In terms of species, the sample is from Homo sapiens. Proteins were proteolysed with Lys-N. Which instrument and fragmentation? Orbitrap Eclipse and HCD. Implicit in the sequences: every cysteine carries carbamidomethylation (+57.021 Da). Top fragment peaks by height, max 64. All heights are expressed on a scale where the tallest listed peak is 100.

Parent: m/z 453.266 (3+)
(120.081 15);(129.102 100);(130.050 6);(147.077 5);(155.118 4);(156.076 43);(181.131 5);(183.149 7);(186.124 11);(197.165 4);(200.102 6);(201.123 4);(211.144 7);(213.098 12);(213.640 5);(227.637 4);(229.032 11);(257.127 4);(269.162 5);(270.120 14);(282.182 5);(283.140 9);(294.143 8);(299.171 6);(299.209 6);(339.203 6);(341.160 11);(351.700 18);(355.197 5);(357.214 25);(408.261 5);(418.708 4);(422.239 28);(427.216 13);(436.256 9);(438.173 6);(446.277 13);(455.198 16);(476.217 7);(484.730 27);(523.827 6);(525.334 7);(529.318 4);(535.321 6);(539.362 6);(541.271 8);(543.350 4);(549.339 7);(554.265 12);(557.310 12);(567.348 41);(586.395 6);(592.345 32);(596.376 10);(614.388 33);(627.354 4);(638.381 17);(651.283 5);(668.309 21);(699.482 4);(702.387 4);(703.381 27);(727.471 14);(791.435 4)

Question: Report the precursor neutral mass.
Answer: The expression (m/z − 1.00728) × 3 evaluates to 1356.776 Da.

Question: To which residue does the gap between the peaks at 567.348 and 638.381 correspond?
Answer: Gap 71.033: alanine (A), residue mass 71.037.

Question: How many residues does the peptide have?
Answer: 12 amino acid residues.

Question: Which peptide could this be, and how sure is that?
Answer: KDLPLAQGIKFQ
Conf.: confident, 99%

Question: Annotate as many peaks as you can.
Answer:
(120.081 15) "imm(F)";(129.102 100) "?";(130.050 6) "y1-NH3";(147.077 5) "y1";(155.118 4) "?";(156.076 43) "?";(181.131 5) "?";(183.149 7) "?";(186.124 11) "?";(197.165 4) "?";(200.102 6) "?";(201.123 4) "?";(211.144 7) "?";(213.098 12) "?";(213.640 5) "?";(227.637 4) "b4++";(229.032 11) "?";(257.127 4) "?";(269.162 5) "?";(270.120 14) "?";(282.182 5) "int(PLA)";(283.140 9) "?";(294.143 8) "y2";(299.171 6) "int(QGI)";(299.209 6) "int(GIK)";(339.203 6) "b3-H2O";(341.160 11) "?";(351.700 18) "?";(355.197 5) "?";(357.214 25) "b3";(408.261 5) "?";(418.708 4) "?";(422.239 28) "y3";(427.216 13) "?";(436.256 9) "b4-H2O";(438.173 6) "?";(446.277 13) "int(GIKF)";(455.198 16) "?";(476.217 7) "?";(484.730 27) "?";(523.827 6) "b10-H2O++";(525.334 7) "?";(529.318 4) "?";(535.321 6) "y4";(539.362 6) "?";(541.271 8) "?";(543.350 4) "?";(549.339 7) "b5-H2O";(554.265 12) "?";(557.310 12) "?";(567.348 41) "b5";(586.395 6) "?";(592.345 32) "y5";(596.376 10) "?";(614.388 33) "?";(627.354 4) "?";(638.381 17) "b6";(651.283 5) "?";(668.309 21) "?";(699.482 4) "?";(702.387 4) "?";(703.381 27) "y6-NH3";(727.471 14) "?";(791.435 4) "y7"